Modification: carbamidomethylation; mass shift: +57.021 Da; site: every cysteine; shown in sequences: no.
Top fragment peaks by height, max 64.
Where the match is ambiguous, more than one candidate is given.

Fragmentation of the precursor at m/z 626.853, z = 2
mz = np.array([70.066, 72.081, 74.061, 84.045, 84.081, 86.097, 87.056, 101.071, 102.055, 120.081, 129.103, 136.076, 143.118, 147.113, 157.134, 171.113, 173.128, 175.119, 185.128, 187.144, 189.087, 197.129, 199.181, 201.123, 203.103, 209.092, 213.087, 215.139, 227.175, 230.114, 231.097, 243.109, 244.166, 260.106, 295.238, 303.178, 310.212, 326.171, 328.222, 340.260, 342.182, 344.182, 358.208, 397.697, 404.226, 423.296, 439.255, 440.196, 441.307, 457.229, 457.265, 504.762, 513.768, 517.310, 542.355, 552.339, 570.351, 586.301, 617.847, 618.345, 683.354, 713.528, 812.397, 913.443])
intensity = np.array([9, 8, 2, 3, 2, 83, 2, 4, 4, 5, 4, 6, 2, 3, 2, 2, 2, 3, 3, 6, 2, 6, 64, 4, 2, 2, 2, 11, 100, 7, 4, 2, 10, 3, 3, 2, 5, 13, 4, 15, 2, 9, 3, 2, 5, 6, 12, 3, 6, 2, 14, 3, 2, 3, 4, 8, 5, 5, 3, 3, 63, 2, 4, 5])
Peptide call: ILLTEPPMNPK
Estimated probability: 99%
Mods: none
Monoisotopic mass: 1251.6897 Da
Explained intensity: 86%
Cleavages seen: 8 of 10
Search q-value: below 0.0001
Fragment matches:
ion	m/z
imm(P)	70.066
imm(T)	74.061
imm(E-H2O)	84.045
imm(K-NH3)	84.081
imm(L/I)	86.097
imm(N)	87.056
imm(E)	102.055
y1-H2O	129.103
y1	147.113
internal-LT-CO	187.144
internal-LT-H2O	197.129
a2	199.181
internal-TE-CO	203.103
internal-TE-H2O	213.087
internal-LT	215.139
b2	227.175
internal-TE	231.097
y2	244.166
internal-LLT-H2O	310.212
internal-LTE-H2O	326.171
internal-LLT	328.222
b3	340.260
y6 2+	342.182
internal-LTE	344.182
y3	358.208
y7-H2O 2+	397.697
b4-H2O	423.296
internal-PPMN	440.196
b4	441.307
y8 2+	457.229
internal-LLTE	457.265
y9-H2O 2+	504.762
y9 2+	513.768
a5	542.355
b5-H2O	552.339
b5	570.351
y5	586.301
precursor-H2O 2+	617.847
precursor-NH3 2+	618.345
y6	683.354
y7	812.397
y8	913.443

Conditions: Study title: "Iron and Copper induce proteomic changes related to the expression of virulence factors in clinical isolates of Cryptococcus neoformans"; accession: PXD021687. Species: Cryptococcus neoformans VNI. Experimental condition: strain: clinical isolate 2807 (VNI); material: cytoplasmic protein extract of yeast cells; medium: minimal medium. The protease here was trypsin. Instrument for these spectra: Q Exactive HF.